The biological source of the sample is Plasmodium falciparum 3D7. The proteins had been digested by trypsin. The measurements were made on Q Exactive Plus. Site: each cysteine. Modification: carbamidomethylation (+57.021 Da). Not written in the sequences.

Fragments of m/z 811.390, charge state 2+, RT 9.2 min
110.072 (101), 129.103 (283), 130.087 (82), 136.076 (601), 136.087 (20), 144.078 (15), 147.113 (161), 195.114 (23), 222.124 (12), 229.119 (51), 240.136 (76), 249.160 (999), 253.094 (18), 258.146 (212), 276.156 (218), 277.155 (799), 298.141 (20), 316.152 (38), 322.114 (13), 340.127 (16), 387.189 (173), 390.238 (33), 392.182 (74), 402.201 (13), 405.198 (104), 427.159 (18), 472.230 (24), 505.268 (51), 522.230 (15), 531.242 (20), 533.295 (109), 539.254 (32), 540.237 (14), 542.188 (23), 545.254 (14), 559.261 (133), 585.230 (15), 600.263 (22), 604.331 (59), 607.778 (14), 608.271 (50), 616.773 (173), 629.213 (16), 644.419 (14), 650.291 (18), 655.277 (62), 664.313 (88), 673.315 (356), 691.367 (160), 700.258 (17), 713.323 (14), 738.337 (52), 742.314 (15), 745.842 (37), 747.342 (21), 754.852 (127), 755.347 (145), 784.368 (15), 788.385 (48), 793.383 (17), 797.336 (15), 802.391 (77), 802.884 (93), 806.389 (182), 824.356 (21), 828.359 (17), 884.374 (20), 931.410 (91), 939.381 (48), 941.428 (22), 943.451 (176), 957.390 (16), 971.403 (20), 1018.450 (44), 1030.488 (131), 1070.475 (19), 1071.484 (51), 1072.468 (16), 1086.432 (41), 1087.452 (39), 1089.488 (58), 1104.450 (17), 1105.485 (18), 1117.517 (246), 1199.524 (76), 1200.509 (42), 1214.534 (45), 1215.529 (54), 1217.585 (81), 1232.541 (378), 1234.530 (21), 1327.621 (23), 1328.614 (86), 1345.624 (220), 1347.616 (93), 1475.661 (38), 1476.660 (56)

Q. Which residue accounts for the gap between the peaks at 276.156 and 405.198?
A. Gap 129.042: glutamate (E), residue mass 129.043.

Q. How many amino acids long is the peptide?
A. 14 residues in total.

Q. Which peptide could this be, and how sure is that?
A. LYIDSSHDSAKEEK [near certain]

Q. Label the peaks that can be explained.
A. 110.072 immonium H; 129.103 y1-H2O; 130.087 y1-NH3; 136.076 immonium Y; 147.113 y1; 229.119 internal ID; 249.160 a2; 253.094 internal HD; 258.146 y2-H2O; 276.156 y2; 277.155 b2; 298.141 internal IDS-H2O; 316.152 internal IDS; 322.114 internal SHD-H2O; 340.127 internal SHD; 387.189 y3-H2O; 390.238 b3; 392.182 internal YID; 402.201 internal DSAK; 405.198 y3; 427.159 internal DSSH; 472.230 y8++; 505.268 b4; 533.295 y4; 545.254 b10++; 559.261 y10++; 604.331 y5; 616.773 y11++; 664.313 y12-H2O++; 673.315 y12++; 691.367 y6; 738.337 b13++; 745.842 y13-H2O++; 754.852 y13++; 788.385 y7-H2O; 802.391 p-H2O++; 802.884 p-NH3++; 806.389 y7; 931.410 b8; 943.451 y8; 1018.450 b9; 1030.488 y9; 1071.484 b10-H2O; 1089.488 b10; 1117.517 y10; 1214.534 y11-H2O; 1215.529 y11-NH3; 1217.585 b11; 1232.541 y11; 1327.621 y12-H2O; 1328.614 b12-H2O; 1345.624 y12; 1475.661 b13; 1476.660 b13 M+1